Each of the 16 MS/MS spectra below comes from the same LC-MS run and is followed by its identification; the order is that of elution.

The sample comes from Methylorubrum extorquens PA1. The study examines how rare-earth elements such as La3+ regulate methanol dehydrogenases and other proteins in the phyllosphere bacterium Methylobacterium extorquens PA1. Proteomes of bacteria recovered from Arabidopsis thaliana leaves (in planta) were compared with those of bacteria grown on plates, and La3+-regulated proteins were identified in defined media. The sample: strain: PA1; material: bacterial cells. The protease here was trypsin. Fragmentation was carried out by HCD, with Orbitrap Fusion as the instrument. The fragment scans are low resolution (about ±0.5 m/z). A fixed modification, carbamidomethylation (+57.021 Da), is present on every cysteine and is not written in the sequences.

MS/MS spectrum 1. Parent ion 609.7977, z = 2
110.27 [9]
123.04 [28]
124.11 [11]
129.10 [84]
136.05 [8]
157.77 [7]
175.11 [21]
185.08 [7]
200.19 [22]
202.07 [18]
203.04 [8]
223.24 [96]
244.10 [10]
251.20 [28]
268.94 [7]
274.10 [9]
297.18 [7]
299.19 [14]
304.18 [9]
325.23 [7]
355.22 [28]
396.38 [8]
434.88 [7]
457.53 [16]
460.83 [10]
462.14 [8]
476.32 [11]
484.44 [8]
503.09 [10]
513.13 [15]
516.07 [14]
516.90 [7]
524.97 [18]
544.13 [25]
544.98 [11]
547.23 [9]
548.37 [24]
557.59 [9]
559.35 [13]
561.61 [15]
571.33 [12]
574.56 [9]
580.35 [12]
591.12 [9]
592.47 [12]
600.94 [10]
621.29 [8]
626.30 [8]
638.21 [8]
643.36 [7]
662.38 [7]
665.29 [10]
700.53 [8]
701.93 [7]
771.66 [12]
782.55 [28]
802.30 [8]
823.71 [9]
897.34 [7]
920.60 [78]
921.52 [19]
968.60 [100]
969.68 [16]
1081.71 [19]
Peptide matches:
1. HIADGTFGSTGR	probable
Modifications: none
Calculated mass: 1217.5789 Da
Matched peaks: 175.11 -> y1; 223.24 -> a2; 251.20 -> b2; 476.32 -> b5-H2O; 600.94 -> parent-H2O++; 782.55 -> y8; 897.34 -> y9; 968.60 -> y10; 969.68 -> y10 M+1; 1081.71 -> y11

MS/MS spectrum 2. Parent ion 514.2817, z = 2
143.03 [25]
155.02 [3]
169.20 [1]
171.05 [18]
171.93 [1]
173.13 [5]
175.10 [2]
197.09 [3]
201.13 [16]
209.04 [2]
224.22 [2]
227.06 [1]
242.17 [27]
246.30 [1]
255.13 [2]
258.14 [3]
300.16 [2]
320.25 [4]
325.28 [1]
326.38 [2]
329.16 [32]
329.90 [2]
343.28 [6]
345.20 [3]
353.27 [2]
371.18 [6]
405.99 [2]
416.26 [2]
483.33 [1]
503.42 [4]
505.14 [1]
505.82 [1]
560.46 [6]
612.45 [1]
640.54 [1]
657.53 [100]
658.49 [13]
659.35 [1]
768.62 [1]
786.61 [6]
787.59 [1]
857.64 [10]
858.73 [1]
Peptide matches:
1. GIAEPGSAVAR	confident
Modifications: none
Calculated mass: 1026.5458 Da
Matched peaks: 143.03 -> a2; 171.05 -> b2; 175.10 -> y1; 242.17 -> b3; 320.25 -> y7-H2O++; 329.16 -> y7++; 343.28 -> a4; 345.20 -> y3; 371.18 -> b4; 503.42 -> y5; 560.46 -> y6; 657.53 -> y7; 658.49 -> y7 M+1; 786.61 -> y8; 787.59 -> y8 M+1; 857.64 -> y9; 858.73 -> y9 M+1

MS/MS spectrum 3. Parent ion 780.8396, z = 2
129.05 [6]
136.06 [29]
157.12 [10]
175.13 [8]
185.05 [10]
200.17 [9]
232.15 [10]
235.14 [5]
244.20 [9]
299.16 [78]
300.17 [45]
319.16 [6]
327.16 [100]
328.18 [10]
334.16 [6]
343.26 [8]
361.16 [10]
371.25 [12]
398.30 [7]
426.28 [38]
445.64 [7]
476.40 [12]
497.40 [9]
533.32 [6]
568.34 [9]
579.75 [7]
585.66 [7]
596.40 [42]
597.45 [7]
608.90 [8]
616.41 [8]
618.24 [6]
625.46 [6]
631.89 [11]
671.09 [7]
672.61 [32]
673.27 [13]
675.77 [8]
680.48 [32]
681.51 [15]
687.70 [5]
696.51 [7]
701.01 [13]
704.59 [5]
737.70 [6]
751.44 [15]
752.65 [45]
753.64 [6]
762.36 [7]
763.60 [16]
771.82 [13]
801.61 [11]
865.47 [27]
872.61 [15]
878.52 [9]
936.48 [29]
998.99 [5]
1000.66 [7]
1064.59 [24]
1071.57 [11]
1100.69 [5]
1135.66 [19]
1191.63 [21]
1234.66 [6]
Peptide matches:
1. YYVAQANAGM(ox)DEGR	confident
Modifications: oxidation on M10
Calculated mass: 1559.6675 Da
Matched peaks: 175.13 -> y1; 232.15 -> y2; 299.16 -> a2; 327.16 -> b2; 343.26 -> y3-H2O; 361.16 -> y3; 398.30 -> a3; 426.28 -> b3; 476.40 -> y4; 497.40 -> b4; 568.34 -> y11++; 608.90 -> y12-H2O++; 625.46 -> b5; 680.48 -> y6; 681.51 -> y6 M+1; 696.51 -> b6; 751.44 -> y7; 771.82 -> parent-H2O++; 865.47 -> y8; 936.48 -> y9; 1064.59 -> y10; 1135.66 -> y11; 1234.66 -> y12

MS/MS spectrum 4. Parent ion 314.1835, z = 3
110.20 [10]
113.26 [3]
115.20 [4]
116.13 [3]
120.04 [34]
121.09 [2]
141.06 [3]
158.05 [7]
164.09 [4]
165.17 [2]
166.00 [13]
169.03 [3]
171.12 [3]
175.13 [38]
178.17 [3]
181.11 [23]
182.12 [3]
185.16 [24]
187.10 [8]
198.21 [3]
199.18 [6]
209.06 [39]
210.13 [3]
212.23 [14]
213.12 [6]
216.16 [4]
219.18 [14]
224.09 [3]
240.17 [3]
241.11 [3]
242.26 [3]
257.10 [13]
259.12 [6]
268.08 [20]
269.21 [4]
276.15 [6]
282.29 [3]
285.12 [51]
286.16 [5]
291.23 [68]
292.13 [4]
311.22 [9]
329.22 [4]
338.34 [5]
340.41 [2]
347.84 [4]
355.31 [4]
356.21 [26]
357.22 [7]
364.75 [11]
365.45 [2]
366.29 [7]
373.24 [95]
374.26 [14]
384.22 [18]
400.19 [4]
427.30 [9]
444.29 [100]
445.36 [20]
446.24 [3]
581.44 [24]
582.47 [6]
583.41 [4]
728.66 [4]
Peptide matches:
1. LVFHAPTR	confident
Modifications: none
Calculated mass: 939.5290 Da
Matched peaks: 110.20 -> Imm-H; 120.04 -> Imm-F; 175.13 -> y1; 185.16 -> a2; 187.10 -> y3++; 276.15 -> y2; 285.12 -> b5++; 291.23 -> y5++; 364.75 -> y6++; 373.24 -> y3; 374.26 -> y3 M+1; 427.30 -> y4-NH3; 444.29 -> y4; 445.36 -> y4 M+1; 581.44 -> y5; 582.47 -> y5 M+1

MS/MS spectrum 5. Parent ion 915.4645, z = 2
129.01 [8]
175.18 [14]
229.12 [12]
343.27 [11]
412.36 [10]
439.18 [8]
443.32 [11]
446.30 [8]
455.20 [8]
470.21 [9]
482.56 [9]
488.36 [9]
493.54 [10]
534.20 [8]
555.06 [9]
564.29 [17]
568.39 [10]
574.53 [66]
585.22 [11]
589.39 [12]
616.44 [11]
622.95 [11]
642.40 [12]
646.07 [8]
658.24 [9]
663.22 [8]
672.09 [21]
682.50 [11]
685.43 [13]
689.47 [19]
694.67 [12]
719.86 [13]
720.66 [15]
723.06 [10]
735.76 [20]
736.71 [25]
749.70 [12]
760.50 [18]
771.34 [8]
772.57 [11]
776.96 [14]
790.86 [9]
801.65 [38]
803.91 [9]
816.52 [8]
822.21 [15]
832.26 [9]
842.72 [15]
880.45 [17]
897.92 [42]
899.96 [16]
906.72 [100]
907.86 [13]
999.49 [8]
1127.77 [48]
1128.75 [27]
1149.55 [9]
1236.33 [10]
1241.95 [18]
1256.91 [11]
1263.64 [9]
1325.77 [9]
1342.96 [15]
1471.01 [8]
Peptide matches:
1. EVMGATNPAQAADGTIRK	confident
Modifications: none
Calculated mass: 1828.9101 Da
Matched peaks: 129.01 -> y1-H2O; 229.12 -> b2; 470.21 -> b5-H2O; 488.36 -> b5; 574.53 -> y5; 589.39 -> b6; 672.09 -> y13++; 685.43 -> b7-H2O; 689.47 -> y6; 760.50 -> y7; 772.57 -> a8; 801.65 -> y16++; 906.72 -> parent-H2O++; 999.49 -> b10; 1127.77 -> y11; 1128.75 -> y11 M+1; 1241.95 -> y12; 1325.77 -> y13-NH3; 1342.96 -> y13; 1471.01 -> y15

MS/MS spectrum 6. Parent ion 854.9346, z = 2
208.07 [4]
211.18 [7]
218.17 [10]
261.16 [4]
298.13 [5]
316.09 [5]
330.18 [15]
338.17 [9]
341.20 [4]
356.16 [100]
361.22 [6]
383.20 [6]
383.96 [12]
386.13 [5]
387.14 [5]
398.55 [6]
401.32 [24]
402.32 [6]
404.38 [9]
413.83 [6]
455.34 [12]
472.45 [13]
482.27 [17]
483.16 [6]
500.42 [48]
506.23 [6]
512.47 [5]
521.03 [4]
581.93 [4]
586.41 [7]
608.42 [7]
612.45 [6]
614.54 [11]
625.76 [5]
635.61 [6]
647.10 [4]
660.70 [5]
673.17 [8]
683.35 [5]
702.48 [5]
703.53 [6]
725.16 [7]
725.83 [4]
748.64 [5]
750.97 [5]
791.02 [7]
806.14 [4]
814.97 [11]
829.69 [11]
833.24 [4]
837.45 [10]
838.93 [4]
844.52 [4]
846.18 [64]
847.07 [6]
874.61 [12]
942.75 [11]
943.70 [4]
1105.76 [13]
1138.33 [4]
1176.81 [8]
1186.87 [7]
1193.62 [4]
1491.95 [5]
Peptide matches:
1. EGGCEAYLSKPISVAK	probable
Modifications: only the fixed ones
Calculated mass: 1707.8502 Da
Matched peaks: 218.17 -> y2; 404.38 -> y4; 500.42 -> y5-NH3; 586.41 -> b6-H2O; 614.54 -> y6; 829.69 -> y8; 846.18 -> parent-H2O++; 942.75 -> y9; 943.70 -> y9 M+1; 1105.76 -> y10; 1176.81 -> y11; 1491.95 -> b14

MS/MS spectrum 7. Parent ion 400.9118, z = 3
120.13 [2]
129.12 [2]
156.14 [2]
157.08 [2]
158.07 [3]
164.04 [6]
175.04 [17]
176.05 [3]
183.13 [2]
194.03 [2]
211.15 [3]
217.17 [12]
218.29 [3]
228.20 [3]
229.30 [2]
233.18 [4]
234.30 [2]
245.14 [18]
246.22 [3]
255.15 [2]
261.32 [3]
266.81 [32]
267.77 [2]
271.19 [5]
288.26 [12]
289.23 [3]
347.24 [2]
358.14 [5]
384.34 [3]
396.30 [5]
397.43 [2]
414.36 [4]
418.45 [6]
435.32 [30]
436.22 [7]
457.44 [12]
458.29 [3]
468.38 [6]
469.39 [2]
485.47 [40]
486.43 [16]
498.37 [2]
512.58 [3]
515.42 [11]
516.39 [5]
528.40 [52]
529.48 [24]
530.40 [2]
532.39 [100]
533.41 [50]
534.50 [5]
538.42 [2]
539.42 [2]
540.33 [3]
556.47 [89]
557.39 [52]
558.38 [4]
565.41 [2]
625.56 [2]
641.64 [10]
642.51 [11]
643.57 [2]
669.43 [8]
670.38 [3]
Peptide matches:
1. RAVSAALPFIR	confident
Modifications: none
Calculated mass: 1199.7139 Da
Matched peaks: 175.04 -> y1; 211.15 -> b2-NH3; 228.20 -> b2; 266.81 -> y4++; 271.19 -> y2-NH3; 288.26 -> y2; 396.30 -> b4-H2O; 414.36 -> b4; 435.32 -> y3; 436.22 -> y3 M+1; 457.44 -> b9++; 485.47 -> b5; 486.43 -> b5 M+1; 515.42 -> y4-NH3; 532.39 -> y4; 556.47 -> b6; 669.43 -> b7; 670.38 -> b7 M+1

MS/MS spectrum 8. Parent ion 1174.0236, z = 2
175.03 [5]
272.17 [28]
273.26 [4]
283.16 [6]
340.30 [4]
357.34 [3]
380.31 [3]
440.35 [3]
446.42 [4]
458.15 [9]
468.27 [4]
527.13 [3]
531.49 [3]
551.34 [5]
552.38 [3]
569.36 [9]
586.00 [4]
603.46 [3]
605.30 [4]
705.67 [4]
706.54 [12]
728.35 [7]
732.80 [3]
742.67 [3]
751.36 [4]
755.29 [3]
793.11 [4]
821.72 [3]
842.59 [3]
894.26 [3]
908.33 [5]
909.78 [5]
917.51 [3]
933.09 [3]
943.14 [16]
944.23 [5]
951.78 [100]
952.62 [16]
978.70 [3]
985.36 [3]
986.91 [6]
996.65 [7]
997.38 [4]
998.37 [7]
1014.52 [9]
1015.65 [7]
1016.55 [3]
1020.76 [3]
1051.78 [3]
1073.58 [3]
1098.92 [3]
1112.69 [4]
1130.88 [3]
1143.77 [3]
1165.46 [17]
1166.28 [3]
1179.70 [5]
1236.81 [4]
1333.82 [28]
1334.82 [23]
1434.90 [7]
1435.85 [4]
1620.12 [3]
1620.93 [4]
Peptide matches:
1. SDGGEPGQGGATPGGTLSDTFGEPR	confident
Modifications: none
Calculated mass: 2346.0360 Da
Matched peaks: 272.17 -> y2; 440.35 -> y4-H2O; 446.42 -> b5; 458.15 -> y4; 605.30 -> y5; 706.54 -> y6; 728.35 -> b8; 842.59 -> b10; 908.33 -> y8; 951.78 -> y20++; 997.38 -> b12-NH3; 1014.52 -> b12; 1015.65 -> b12 M+1; 1179.70 -> y11; 1236.81 -> y12; 1333.82 -> y13; 1334.82 -> y13 M+1; 1434.90 -> y14; 1435.85 -> y14 M+1

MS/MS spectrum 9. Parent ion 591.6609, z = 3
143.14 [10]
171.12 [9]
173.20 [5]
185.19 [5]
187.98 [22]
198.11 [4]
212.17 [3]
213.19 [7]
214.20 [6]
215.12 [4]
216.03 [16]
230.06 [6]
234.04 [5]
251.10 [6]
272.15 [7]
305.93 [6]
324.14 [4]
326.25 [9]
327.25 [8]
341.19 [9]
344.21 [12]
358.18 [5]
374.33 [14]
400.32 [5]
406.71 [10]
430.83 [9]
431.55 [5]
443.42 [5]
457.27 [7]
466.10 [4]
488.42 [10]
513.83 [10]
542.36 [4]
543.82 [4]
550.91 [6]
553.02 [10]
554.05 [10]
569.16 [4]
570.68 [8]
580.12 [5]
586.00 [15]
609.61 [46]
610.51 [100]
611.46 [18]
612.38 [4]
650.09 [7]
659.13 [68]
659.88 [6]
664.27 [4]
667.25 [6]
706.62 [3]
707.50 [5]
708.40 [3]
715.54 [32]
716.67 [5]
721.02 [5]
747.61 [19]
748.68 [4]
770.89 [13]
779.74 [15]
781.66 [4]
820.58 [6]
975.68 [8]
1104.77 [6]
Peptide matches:
1. NTQIVLEDLHPIQPR	confident
Modifications: none
Calculated mass: 1771.9581 Da
Matched peaks: 198.11 -> b2-H2O; 216.03 -> b2; 272.15 -> y2; 305.93 -> y5++; 326.25 -> b3-H2O or y8+++; 344.21 -> b3; 374.33 -> y6++; 400.32 -> y3; 406.71 -> y10+++; 430.83 -> y7++; 488.42 -> y8++; 513.83 -> b9++; 553.02 -> y9++; 586.00 -> parent-H2O+++; 609.61 -> y10++; 610.51 -> y5; 611.46 -> y5 M+1; 659.13 -> y11++; 715.54 -> y12++; 747.61 -> y6; 748.68 -> y6 M+1; 779.74 -> y13++; 975.68 -> y8; 1104.77 -> y9

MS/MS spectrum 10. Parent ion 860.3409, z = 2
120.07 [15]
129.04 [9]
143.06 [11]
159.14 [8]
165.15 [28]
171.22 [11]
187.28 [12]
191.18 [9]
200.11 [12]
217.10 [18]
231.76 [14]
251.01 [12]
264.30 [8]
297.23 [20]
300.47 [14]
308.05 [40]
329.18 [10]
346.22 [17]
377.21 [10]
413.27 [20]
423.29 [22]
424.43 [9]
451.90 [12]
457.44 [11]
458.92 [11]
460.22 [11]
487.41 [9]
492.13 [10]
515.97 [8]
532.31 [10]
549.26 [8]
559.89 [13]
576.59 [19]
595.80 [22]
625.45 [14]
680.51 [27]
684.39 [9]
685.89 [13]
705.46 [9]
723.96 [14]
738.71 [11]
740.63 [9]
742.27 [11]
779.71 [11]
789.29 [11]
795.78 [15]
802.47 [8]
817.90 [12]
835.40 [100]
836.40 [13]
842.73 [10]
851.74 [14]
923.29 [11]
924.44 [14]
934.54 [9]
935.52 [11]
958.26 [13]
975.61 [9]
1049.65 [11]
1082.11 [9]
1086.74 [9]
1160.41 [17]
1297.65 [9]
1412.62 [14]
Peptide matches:
1. FCDTDFVGMDGEGGGR	probable
Modifications: only the fixed ones
Calculated mass: 1718.6665 Da
Matched peaks: 308.05 -> b2; 329.18 -> y4-NH3; 346.22 -> y4; 423.29 -> b3; 424.43 -> b3 M+1; 532.31 -> y6; 835.40 -> y9; 836.40 -> y9 M+1; 924.44 -> b8-H2O; 934.54 -> y10; 1297.65 -> y13; 1412.62 -> y14

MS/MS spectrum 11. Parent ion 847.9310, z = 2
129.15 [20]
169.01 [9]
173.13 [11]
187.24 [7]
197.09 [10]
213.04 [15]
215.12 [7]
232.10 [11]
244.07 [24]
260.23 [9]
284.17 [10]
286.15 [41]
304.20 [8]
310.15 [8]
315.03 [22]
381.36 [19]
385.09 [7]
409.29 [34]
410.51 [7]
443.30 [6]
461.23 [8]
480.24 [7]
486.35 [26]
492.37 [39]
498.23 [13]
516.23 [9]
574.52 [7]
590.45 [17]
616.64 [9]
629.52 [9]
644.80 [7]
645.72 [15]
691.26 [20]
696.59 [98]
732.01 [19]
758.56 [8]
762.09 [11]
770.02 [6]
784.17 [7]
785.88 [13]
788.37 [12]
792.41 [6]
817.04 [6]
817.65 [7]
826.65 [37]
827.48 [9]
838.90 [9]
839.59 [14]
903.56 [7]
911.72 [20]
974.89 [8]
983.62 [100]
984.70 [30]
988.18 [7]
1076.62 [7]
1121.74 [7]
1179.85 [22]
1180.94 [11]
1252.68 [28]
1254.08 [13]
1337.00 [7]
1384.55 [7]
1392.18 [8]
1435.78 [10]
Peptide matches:
1. MTAPDPVPQIALNDGR	confident
Modifications: none
Calculated mass: 1693.8458 Da
Matched peaks: 232.10 -> y2; 286.15 -> b3-H2O; 304.20 -> b3; 443.30 -> y4-H2O; 461.23 -> y4; 492.37 -> y9++; 498.23 -> b5-H2O; 516.23 -> b5; 574.52 -> y5; 590.45 -> y11++; 645.72 -> y6; 696.59 -> y13++; 732.01 -> y14++; 758.56 -> y7; 838.90 -> parent-H2O++; 983.62 -> y9; 984.70 -> y9 M+1; 1121.74 -> b11; 1179.85 -> y11; 1180.94 -> y11 M+1

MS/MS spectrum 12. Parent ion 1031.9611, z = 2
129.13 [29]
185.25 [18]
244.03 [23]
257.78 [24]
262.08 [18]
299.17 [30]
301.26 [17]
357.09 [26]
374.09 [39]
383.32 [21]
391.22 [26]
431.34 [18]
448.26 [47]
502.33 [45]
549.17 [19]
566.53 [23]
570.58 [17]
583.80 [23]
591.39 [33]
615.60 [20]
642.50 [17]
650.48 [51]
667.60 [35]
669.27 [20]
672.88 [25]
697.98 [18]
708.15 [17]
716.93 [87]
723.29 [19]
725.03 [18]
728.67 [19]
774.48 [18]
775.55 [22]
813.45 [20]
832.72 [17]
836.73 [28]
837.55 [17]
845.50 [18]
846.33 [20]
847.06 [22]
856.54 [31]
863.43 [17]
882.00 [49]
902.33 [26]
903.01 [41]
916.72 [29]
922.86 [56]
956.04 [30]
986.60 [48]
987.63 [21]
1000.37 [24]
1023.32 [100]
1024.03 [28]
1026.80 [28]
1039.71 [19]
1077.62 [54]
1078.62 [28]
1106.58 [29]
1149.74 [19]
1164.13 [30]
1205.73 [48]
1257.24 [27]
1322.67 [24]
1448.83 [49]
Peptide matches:
1. (pyro)-QFDQLDKQYTYSDWSR	confident
Modifications: cyclisation to pyroglutamate on the N-terminus
Calculated mass: 2061.9068 Da
Matched peaks: 262.08 -> y2; 357.09 -> b3-NH3; 374.09 -> b3; 431.34 -> y3-NH3; 448.26 -> y3; 502.33 -> b4; 615.60 -> b5; 650.48 -> y5; 667.60 -> y10++; 725.03 -> y11++; 813.45 -> y6; 845.50 -> y13++; 903.01 -> y14++; 986.60 -> b8; 987.63 -> b8 M+1; 1023.32 -> parent-H2O++; 1077.62 -> y8; 1078.62 -> y8 M+1; 1149.74 -> b9; 1205.73 -> y9; 1448.83 -> y11

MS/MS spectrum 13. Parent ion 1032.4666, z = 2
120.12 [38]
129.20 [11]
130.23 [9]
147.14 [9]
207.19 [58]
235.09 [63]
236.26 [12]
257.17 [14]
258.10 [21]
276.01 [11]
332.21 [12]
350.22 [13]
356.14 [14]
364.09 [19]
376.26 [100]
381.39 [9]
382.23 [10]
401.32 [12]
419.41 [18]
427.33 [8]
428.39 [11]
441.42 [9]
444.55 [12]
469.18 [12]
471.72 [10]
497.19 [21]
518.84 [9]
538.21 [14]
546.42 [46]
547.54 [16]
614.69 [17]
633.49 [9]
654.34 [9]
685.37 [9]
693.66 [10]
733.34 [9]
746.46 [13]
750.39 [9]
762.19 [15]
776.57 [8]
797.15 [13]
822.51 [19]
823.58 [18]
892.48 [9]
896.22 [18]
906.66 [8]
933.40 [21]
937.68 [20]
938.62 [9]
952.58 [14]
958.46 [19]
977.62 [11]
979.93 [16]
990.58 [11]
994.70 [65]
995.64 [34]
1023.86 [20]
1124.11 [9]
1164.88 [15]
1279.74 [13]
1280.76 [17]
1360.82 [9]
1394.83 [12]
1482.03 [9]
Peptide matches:
1. SFFDSSNDGIGDFEGLTQK	confident
Modifications: none
Calculated mass: 2062.9120 Da
Matched peaks: 120.12 -> Imm-F; 129.20 -> y1-H2O; 147.14 -> y1; 207.19 -> a2; 235.09 -> b2; 257.17 -> y2-H2O; 376.26 -> y3; 382.23 -> b3; 469.18 -> a4; 497.19 -> b4; 546.42 -> y5; 547.54 -> y5 M+1; 822.51 -> y7; 937.68 -> y8; 938.62 -> y8 M+1; 977.62 -> y9-NH3; 994.70 -> y9; 995.64 -> y9 M+1; 1023.86 -> parent-H2O++; 1164.88 -> y11; 1279.74 -> y12

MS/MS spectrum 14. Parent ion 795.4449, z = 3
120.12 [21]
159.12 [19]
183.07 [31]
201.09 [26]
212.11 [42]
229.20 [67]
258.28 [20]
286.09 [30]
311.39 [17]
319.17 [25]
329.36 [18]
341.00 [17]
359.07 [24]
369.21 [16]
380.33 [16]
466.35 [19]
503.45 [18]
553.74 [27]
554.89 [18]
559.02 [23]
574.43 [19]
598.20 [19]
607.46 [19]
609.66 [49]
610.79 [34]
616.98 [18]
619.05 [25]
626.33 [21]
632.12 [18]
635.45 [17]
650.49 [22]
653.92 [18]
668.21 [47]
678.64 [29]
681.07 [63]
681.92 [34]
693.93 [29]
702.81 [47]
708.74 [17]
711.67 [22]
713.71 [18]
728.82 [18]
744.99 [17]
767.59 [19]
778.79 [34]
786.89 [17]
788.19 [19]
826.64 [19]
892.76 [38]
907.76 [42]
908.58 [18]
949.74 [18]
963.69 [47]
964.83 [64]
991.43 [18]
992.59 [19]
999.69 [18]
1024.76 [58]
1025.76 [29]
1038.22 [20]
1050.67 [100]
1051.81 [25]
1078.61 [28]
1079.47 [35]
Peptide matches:
1. LDGTAIRVPTPNVSAVDLVFTAK	confident
Modifications: none
Calculated mass: 2383.3111 Da
Matched peaks: 120.12 -> Imm-F; 229.20 -> b2; 258.28 -> a3; 319.17 -> y3; 369.21 -> b4-H2O; 466.35 -> y4; 609.66 -> b12-H2O++; 668.21 -> b13++; 678.64 -> y6; 681.07 -> y13++; 711.67 -> b14++; 826.64 -> b8; 892.76 -> y8; 907.76 -> y17++; 963.69 -> y9; 999.69 -> y19++; 1024.76 -> b10; 1025.76 -> b10 M+1; 1050.67 -> y10; 1051.81 -> y10 M+1; 1078.61 -> y21++

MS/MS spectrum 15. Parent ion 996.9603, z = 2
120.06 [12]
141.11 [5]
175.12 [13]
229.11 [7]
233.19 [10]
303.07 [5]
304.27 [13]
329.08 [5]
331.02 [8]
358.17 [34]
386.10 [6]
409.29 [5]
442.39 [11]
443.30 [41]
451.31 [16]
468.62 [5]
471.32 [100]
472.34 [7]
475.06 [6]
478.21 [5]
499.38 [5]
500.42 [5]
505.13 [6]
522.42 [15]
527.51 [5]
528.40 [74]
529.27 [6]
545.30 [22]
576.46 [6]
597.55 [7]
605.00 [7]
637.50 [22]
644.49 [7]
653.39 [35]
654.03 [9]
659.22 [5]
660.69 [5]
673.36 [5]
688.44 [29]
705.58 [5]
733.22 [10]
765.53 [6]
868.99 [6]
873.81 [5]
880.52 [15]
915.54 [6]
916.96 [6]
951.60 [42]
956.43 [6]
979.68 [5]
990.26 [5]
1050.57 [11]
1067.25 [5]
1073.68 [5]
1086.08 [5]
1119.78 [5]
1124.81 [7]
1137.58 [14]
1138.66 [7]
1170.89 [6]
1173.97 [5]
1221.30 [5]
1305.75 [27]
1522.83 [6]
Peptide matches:
1. (pyro)-QVFIGCPASVADQDAFER	confident
Modifications: cyclisation to pyroglutamate on the N-terminus
Calculated mass: 1991.9047 Da
Matched peaks: 120.06 -> Imm-F; 175.12 -> y1; 304.27 -> y2; 358.17 -> b3; 443.30 -> a4; 451.31 -> y3; 471.32 -> b4; 472.34 -> b4 M+1; 522.42 -> y4; 528.40 -> b5; 529.27 -> b5 M+1; 605.00 -> y11++; 637.50 -> y5; 653.39 -> y12++; 688.44 -> b6; 765.53 -> y6; 880.52 -> y7; 915.54 -> a9; 951.60 -> y8; 1050.57 -> y9; 1137.58 -> y10; 1138.66 -> y10 M+1; 1305.75 -> y12; 1522.83 -> y14

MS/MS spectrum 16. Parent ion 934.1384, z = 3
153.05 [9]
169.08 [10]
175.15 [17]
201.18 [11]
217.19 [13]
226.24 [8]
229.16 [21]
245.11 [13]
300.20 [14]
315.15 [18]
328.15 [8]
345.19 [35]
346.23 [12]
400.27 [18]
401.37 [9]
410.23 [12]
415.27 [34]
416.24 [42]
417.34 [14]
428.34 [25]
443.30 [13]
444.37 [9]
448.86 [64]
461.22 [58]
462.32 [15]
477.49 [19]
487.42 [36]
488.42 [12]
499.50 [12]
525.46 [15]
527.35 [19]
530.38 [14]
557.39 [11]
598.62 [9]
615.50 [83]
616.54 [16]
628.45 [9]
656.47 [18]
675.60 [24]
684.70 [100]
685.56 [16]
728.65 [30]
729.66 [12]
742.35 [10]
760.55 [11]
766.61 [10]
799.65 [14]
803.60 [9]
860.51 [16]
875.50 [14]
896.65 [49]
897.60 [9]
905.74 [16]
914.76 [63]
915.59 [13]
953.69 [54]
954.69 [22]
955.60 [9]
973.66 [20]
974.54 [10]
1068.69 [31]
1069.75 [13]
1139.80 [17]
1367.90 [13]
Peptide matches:
1. AGADIVEFGLPFTDPMADGPAIQAAGLR	confident
Modifications: none
Calculated mass: 2799.3902 Da
Matched peaks: 175.15 -> y1; 315.15 -> b4; 345.19 -> y3; 410.23 -> b5-H2O; 416.24 -> y4; 417.34 -> y4 M+1; 428.34 -> b5; 448.86 -> y9++; 477.49 -> y10++; 487.42 -> y5; 488.42 -> y5 M+1; 527.35 -> b6; 615.50 -> y6; 616.54 -> y6 M+1; 628.45 -> a7; 656.47 -> b7; 675.60 -> y14-H2O++; 684.70 -> y14++; 728.65 -> y7; 729.66 -> y7 M+1; 742.35 -> y15++; 799.65 -> y8; 803.60 -> b8; 860.51 -> b9; 896.65 -> y9; 897.60 -> y9 M+1; 905.74 -> y18-H2O++; 914.76 -> y18++; 953.69 -> y10; 954.69 -> y10 M+1; 973.66 -> b10; 974.54 -> b10 M+1; 1068.69 -> y11; 1069.75 -> y11 M+1; 1139.80 -> y12; 1367.90 -> y14